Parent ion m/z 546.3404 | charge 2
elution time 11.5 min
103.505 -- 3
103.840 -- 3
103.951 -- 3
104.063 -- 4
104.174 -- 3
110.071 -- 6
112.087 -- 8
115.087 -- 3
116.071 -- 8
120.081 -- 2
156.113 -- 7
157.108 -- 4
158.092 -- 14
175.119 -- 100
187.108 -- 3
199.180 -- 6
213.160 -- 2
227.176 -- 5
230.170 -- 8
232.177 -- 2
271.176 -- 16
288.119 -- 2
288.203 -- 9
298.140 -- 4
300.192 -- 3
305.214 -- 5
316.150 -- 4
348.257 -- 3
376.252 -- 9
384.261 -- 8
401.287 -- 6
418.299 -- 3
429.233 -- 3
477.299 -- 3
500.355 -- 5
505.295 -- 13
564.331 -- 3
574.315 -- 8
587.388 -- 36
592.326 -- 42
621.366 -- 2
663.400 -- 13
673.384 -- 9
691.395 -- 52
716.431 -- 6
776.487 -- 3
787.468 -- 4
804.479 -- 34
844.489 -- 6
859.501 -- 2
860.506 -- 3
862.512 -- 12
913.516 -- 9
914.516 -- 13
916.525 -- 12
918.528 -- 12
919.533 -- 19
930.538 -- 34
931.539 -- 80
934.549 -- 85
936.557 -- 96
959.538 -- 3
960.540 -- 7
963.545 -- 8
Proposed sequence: (tmtpro)-AESVLLR (0.99)
Mods: a TMTpro tag on the N-terminus | Molecular formula: C42[13C]7H87N11[15N]2O14 | Calculated monoisotopic mass: 1090.6671 Da | Precursor mass error: -0.8 ppm | Share of listed intensity explained: 48% | Protein match: DNA polymerase delta catalytic subunit (Pold1, P52431) | Protein's organism: Mus musculus | Order taken from the database: none
Labelled peaks:
112.087 → Imm-R-NH3
157.108 → y1-H2O
158.092 → y1-NH3
175.119 → y1
187.108 → internal-SV
199.180 → internal-LL-CO
213.160 → internal-VL
227.176 → internal-LL
271.176 → y2-NH3
288.203 → y2
298.140 → internal-ESV-H2O
300.192 → internal-SVL
305.214 → whole tag
316.150 → internal-ESV
348.257 → a1
376.252 → b1
384.261 → y3-NH3
401.287 → y3
429.233 → internal-ESVL
477.299 → a2
500.355 → y4
505.295 → b2
564.331 → a3
574.315 → b3-H2O
587.388 → y5
592.326 → b3
663.400 → a4
673.384 → b4-H2O
691.395 → b4
716.431 → y6
776.487 → a5
804.479 → b5

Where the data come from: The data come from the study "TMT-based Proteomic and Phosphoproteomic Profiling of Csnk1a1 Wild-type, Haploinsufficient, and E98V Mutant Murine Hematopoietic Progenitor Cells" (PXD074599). This one is from Mus musculus. Recorded for this sample: material: hematopoietic progenitor cells; extract: total proteome; mixed genotypes: Csnk1a1 wild type, heterozygous floxed, haploinsufficient, E98V mutant; fraction: 28. The sample was digested using trypsin. How were the spectra acquired? On Orbitrap Exploris 480, using HCD.